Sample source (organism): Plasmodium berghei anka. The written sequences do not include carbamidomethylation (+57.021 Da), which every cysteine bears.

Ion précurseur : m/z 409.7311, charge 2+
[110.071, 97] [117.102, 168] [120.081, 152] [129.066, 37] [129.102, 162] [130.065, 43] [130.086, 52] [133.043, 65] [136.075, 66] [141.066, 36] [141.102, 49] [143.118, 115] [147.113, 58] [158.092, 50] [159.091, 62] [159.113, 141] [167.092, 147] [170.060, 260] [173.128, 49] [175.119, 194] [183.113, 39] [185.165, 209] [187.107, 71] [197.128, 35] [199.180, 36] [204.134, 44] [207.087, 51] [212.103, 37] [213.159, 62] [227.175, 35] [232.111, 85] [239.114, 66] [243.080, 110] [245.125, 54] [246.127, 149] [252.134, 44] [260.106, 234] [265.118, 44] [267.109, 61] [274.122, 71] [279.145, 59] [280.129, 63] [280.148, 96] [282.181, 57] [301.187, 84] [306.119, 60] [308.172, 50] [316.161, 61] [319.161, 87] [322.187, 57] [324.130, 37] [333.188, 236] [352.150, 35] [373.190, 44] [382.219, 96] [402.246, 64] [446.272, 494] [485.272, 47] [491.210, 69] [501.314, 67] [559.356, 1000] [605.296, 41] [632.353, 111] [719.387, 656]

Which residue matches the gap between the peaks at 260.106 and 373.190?
The gap is 113.084, which matches leucine or isoleucine (L/I), residue mass 113.084.

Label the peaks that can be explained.
175.12 y1 +R, 333.19 y3 +AS, 446.27 y4 +I, 559.36 y5 +L, 719.39 y6 +C, 260.11 b2 +VC, 373.19 b3 +L, 158.09 y1-NH3, 245.13 y2-NH3, 316.16 y3-NH3, 232.11 a2, 199.18 LI-CO internal, 227.18 LI internal, 246.13 CL-CO internal, 274.12 CL internal, 133.04 imm C(cam)

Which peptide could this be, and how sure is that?
VCLIASR
Posterior probability: 0.99

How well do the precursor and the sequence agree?
Theoretical m/z = 409.7313, thus error = -0.4 ppm.

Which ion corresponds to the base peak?
The ion y5 accounts for m/z 559.356: the last 5 residues (LIASR), charge 1+.

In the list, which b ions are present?
b2 and b3.